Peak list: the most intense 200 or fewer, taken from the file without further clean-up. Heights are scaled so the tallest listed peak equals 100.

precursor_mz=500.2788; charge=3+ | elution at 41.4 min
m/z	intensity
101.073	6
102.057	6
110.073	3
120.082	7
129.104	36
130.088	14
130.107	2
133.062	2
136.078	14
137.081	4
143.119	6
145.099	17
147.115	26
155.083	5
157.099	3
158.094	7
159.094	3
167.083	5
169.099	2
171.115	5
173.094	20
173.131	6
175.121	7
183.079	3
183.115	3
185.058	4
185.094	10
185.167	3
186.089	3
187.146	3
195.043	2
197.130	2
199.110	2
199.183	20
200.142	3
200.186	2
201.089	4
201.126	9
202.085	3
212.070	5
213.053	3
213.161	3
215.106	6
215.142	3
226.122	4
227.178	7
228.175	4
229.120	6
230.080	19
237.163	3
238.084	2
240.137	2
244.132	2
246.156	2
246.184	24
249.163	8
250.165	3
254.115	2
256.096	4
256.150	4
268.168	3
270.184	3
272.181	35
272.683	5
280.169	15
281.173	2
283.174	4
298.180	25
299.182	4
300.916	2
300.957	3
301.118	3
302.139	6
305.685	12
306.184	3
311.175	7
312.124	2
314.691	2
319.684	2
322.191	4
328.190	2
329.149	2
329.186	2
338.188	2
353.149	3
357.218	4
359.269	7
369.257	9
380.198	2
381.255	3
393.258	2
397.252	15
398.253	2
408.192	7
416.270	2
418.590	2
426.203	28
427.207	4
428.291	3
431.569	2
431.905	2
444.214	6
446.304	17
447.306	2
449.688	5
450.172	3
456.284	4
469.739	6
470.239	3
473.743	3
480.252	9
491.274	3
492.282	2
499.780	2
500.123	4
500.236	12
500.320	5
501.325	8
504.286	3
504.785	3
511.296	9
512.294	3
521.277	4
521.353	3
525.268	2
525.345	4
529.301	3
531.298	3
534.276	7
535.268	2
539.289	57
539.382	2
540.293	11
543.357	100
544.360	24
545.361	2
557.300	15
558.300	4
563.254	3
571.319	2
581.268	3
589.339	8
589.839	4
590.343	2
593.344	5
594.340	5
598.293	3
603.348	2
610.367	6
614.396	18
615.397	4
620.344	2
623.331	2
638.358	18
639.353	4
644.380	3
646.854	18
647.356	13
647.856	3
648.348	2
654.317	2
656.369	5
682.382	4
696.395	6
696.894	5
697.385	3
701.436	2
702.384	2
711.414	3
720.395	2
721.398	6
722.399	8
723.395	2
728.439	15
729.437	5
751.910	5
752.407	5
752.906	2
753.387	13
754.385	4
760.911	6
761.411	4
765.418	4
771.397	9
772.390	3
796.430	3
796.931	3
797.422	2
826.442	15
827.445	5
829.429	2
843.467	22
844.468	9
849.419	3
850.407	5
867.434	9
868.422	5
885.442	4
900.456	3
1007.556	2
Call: EAKDLVDNAPSIVK, high
Formula: C65H111N17O23
Mass error: +7.1 ppm
Explained intensity: 61%
Neutral mass: 1497.815 Da
Order taken from the database: E1-A2
Peak identities: y5 (543.357), b5-H2O (539.289), y1-H2O (129.104), y5++ (272.181), b4-H2O (426.203), y1 (147.115), int(PSI) (298.180), y5 isotope (544.360), y2 (246.184), y8 (843.467), a2 (173.094), int(DN) (230.080), y6 (614.396), b6-H2O (638.358), y4 (446.304), int(PSI-H2O) (280.169), b5 (557.300), y8-NH3 (826.442), int(PSIV) (397.252), y7 (728.439), y1-NH3 (130.088), b7-H2O (753.387), b5-H2O isotope (540.293), int(PS) (185.094), int(SI) (201.126), b7 (771.397), y8 isotope (844.468), b8-H2O (867.434), b3-H2O (311.175), int(NA-CO) (158.094), y3 (359.269), a1 (102.057), int(VD) (215.106), int(DL) (229.120), b4 (444.214), b9-H2O++ (469.739), int(SI-CO) (173.131), y7 isotope (729.437), b8-NH3 (868.422), y5++ isotope (272.683), int(PS-H2O) (167.083), b6 (656.369), y8-NH3 isotope (827.445), b2 (201.089), y5-H2O (525.345), b5 isotope (558.300), int(KDL) (357.218), y6 isotope (615.397), y2-H2O (228.175), b4-H2O isotope (427.207), b8 (885.442), int(KDLV) (456.284), b7-H2O isotope (754.385), int(PSI) isotope (299.182), int(DNA) (301.118), b9-H2O++ isotope (470.239), y4-H2O (428.291), int(SI-H2O) (183.115), b2-H2O (183.079), int(DN-CO) (202.085), y4-NH3++ (215.142), int(LV-CO) (185.167), y7-NH3 (711.414), int(PS-CO) (157.099), int(NA) (186.089), a5 (529.301), int(AK) (200.142), int(LV) (213.161), y5 2nd isotope (545.361), int(PSIV) isotope (398.253), y4 isotope (447.306), int(VDN) (329.149), int(KD) (244.132), b6-H2O++ (319.684), int(DLV) (328.190), y1-H2O isotope (130.107), b3 (329.186), int(PSI-H2O) isotope (281.173), int(AP) (169.099)

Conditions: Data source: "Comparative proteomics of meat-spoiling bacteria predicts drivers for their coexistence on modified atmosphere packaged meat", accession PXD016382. The sample was digested using trypsin. Instrument and fragmentation method: Q Exactive HF-X, HCD.